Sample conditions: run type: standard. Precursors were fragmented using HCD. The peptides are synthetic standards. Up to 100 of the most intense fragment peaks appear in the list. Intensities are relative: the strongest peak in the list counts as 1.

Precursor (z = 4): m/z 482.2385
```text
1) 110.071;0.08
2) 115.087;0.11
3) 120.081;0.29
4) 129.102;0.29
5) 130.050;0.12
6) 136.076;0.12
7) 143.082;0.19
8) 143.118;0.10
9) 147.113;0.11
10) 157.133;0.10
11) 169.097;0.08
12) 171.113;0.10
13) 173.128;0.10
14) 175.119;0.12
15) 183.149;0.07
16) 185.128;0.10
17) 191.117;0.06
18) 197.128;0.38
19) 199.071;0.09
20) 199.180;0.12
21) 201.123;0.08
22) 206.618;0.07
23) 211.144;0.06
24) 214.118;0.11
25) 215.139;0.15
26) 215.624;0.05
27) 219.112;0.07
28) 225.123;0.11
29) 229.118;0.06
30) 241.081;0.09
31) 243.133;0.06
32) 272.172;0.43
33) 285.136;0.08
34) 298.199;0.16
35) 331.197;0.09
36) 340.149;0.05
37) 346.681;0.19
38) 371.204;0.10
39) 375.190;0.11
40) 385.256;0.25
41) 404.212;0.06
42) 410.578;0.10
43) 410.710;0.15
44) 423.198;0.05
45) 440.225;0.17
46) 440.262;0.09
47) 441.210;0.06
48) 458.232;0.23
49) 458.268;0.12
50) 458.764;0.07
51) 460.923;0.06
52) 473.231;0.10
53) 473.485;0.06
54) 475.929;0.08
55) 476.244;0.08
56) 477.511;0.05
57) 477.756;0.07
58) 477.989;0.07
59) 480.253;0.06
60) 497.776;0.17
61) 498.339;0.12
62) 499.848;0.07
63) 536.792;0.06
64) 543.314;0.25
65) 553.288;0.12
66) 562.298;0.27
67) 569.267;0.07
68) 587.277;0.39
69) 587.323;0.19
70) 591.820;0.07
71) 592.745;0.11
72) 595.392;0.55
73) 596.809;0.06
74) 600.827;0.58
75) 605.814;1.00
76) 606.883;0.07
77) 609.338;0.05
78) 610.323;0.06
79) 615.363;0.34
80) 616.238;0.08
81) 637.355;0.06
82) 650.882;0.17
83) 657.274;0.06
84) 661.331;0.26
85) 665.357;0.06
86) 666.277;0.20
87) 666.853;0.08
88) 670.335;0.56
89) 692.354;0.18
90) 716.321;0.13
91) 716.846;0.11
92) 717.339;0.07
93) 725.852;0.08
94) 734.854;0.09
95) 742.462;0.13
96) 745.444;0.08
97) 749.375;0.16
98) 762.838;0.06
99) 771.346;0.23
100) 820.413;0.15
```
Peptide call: KGQGSEESEDHFPLLPR [confident]
Calculated monoisotopic mass: 1924.9279 Da
Precursor mass error: -1.6 ppm
Order not shown by the fragments: K1-G4
Assignments:
ion	m/z
immonium H	110.071
immonium F	120.081
b_2-NH3	169.097
y_1	175.119
int. PL-CO	183.149
int. PL	211.144
y_2	272.172
b_6-H2O++	285.136
y_5++	298.199
b_4	371.204
y_3	385.256
y_10+++	404.212
b_5-H2O	440.225
y_7++	440.262
b_5-NH3	441.210
b_5	458.232
y_8++	497.776
y_4	498.339
y_9-H2O++	553.288
y_9++	562.298
b_6-H2O	569.267
b_6	587.277
b_11++	592.745
y_5	595.392
y_10-H2O++	596.809
y_10++	605.814
b_12-H2O++	657.274
y_11-H2O++	661.331
b_12++	666.277
y_11++	670.335
b_7	716.321
y_12-H2O++	725.852
y_12++	734.854
y_6	742.462
b_14-NH3++	762.838
b_14++	771.346